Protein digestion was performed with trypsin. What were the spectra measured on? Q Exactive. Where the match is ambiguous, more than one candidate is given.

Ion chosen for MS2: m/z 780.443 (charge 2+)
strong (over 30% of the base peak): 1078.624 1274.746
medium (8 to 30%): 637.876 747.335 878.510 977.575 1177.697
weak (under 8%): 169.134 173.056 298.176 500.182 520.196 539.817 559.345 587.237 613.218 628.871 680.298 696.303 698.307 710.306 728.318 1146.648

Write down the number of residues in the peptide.
13 amino acid residues.

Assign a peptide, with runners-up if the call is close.
- [Carbamyl]-EIPVTVYRPTLTK (90%)

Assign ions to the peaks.
  559.345 y5
  878.510 y7
  977.575 y8
  1078.624 y9
  539.817 y9++
  1177.697 y10
  1274.746 y11
  637.876 y11++
  173.056 b1
  628.871 y11-H2O++
  298.176 int PVT

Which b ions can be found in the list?
b1.

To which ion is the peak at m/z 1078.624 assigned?
The peak at m/z 1078.624 belongs to y9, i.e. the last 9 residues (TVYRPTLTK), charge 1+.

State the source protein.
Isoform 3 of Periostin (POSTN, Q15063-3), residues 663 to 675.

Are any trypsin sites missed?
No missed sites.